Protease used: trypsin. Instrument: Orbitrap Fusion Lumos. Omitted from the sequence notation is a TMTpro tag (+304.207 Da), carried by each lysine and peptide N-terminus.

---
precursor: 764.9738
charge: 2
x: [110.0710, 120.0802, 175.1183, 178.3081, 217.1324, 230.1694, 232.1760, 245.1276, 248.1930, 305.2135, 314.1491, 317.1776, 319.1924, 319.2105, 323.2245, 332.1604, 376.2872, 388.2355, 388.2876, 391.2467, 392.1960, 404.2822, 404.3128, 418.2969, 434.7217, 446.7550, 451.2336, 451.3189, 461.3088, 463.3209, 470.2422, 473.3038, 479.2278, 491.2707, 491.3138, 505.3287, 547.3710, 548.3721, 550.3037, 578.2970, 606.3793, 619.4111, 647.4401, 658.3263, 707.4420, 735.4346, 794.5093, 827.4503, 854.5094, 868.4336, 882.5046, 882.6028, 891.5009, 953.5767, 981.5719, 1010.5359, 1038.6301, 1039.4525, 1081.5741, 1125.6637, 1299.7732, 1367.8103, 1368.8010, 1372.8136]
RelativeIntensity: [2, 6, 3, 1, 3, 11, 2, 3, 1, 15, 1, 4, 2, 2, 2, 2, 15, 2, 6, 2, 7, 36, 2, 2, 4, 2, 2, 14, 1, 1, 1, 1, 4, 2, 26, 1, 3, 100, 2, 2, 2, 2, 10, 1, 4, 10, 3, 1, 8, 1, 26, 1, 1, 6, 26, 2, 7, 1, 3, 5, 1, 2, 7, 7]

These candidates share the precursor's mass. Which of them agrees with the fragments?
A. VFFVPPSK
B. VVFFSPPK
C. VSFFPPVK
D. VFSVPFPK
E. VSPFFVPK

Candidate E. Tally of matched b and y ions: 3 for A, 5 for B, 7 for C, 5 for D and 11 for E.

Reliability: 99%
Peak identities:
451.3189 y1+
548.3721 y2+
647.4401 y3+
794.5093 y4+
1038.6301 y6+
1125.6637 y7+
404.2822 b1+
491.3138 b2+
735.4346 b4+
882.5046 b5+
981.5719 b6+
473.3038 b2-H2O+
376.2872 a1+
463.3209 a2+
707.4420 a4+
854.5094 a5+
953.5767 a6+
217.1324 PF-CO internal
245.1276 PF internal
314.1491 SPF-H2O internal
332.1604 SPF internal
392.1960 PFF internal
479.2278 SPFF internal
120.0802 imm(F)
305.2135 whole tag